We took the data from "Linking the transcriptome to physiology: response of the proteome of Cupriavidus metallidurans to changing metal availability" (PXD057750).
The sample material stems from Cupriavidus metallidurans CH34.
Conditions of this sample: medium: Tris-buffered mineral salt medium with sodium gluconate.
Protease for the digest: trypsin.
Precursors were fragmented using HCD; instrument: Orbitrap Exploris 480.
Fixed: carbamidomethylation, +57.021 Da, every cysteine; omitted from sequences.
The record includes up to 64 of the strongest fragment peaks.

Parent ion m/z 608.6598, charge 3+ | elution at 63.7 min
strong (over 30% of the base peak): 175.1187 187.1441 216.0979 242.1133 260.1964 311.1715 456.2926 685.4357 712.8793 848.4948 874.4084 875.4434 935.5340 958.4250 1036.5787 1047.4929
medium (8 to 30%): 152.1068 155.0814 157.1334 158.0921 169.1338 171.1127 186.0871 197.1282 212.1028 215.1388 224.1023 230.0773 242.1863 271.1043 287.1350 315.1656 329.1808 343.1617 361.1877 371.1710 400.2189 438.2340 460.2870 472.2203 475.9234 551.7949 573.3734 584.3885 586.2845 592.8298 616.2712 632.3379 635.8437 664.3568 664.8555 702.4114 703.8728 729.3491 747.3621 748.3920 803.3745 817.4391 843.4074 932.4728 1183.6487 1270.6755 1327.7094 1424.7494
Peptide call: LTNAPGSFTSYTKPIAR, 99%
PTMs: none
Error: -0.1 ppm
Explained intensity: 55%
Bonds covered: 13 of 16
Protein match: Extracellular solute-binding, family 5 ABC-type transporter protein (Rmet_2496, Q1LKF3)
Neutral mass: 1822.958 Da
Annotated peaks: 155.0814 internal PG; 158.0921 y1-NH3+; 175.1187 y1+; 186.0871 internal NA; 187.1441 a2+; 197.1282 b2-H2O+; 215.1388 b2+; 216.0979 internal TN; 224.1023 internal PGS-H2O; 242.1133 internal PGS; 287.1350 internal TNA; 311.1715 b3-H2O+; 329.1808 b3+; 400.2189 b4+; 456.2926 y4+; 584.3885 y5+; 635.8437 y11++; 664.3568 y12++; 664.8555 y12++ isotope; 685.4357 y6+; 703.8728 y13-H2O++; 712.8793 y13++; 748.3920 y14++; 848.4948 y7+; 935.5340 y8+; 1036.5787 y9+; 1183.6487 y10+; 1270.6755 y11+; 1327.7094 y12+; 1424.7494 y13+
Probable co-eluting peptide: GLDDDEIATIR (2+, m/z 609.30): 171.1127 b2+; 460.2870 y4+; 573.3734 y5+; 702.4114 y6+; 817.4391 y7+; 932.4728 y8+; 1047.4929 y9+